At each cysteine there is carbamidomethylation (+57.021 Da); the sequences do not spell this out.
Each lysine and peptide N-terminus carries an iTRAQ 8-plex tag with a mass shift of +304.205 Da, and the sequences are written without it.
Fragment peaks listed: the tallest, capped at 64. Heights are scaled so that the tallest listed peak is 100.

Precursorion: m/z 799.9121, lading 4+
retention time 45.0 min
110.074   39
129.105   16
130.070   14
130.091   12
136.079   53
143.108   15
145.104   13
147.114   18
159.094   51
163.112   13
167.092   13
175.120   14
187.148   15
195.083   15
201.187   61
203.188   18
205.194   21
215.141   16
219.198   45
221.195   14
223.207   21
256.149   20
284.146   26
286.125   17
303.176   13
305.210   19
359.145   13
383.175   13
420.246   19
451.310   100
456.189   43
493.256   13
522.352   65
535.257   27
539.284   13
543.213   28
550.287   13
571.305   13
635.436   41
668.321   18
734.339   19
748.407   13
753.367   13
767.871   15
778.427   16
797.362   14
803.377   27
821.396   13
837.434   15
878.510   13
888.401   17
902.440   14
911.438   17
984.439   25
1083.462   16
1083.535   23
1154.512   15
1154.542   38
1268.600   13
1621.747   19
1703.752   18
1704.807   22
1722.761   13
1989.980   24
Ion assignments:
y1: 451.310
y2: 522.352
y3: 635.436
b1: 420.246
b2: 535.257
b5: 821.396
b6: 984.439
b7: 1083.535
b8: 1154.542
b11^2: 767.871
b12: 1621.747
b13: 1722.761
b14^2: 911.438
b5-18: 803.377
b13-18: 1704.807
b14-18^2: 902.440
b16-18: 1989.980
internal PWGD: 456.189
imm. H: 110.074
imm. W: 159.094
whole tag: 305.210
Proposed peptides:
1. DDQASYVAWGHSTVVSPWGDVLAK (confidence 0.99)
Theoretical neutral mass: 3195.6450 Da; Share of listed intensity explained: 45%; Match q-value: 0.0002; From protein: Omega-amidase NIT2 (NIT2, A0ABI7X7W6); Neutral mass: 3195.619 Da; Stretches of unproven order: Q3-S5, W9-H11, V15-V21

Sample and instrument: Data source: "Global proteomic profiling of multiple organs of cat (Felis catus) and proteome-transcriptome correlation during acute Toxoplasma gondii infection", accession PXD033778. Organism of origin: Felis catus. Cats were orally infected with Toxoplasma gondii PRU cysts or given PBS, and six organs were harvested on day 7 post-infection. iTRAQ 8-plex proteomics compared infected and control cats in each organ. Conditions of this sample: time: 7 days post-infection. The peptides come from proteins digested with trypsin. Acquired on TripleTOF 5600.